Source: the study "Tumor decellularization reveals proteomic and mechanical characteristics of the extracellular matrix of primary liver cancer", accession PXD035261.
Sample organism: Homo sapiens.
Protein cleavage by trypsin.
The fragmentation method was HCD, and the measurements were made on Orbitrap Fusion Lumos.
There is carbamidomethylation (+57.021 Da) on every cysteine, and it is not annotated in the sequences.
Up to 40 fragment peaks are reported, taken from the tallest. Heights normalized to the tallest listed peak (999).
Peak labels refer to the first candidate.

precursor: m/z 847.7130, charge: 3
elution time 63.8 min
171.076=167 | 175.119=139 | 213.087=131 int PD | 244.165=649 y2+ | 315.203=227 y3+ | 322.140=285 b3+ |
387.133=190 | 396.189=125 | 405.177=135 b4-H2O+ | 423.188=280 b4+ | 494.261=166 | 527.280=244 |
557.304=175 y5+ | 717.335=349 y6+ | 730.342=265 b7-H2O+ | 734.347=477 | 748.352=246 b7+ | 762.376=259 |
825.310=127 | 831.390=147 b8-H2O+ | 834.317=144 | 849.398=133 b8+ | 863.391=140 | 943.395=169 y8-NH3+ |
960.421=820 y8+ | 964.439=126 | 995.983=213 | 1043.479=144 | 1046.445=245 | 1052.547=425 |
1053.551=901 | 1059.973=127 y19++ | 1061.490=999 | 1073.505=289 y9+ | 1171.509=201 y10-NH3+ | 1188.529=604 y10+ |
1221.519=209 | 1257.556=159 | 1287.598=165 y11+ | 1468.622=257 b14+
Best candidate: TGYTPDITGTSCVDLNECNQAPK [99%]
Modified residues: only the fixed ones | Chemical formula: C104H165N29O41S2 | Mass error: +0.5 ppm | Bond coverage: 12 of 22 | Taxon: Homo sapiens | Residues whose order the peaks leave open: T1-Y3, P5-I7, G9-C12, N16-E17, N19-Q20, P22-K23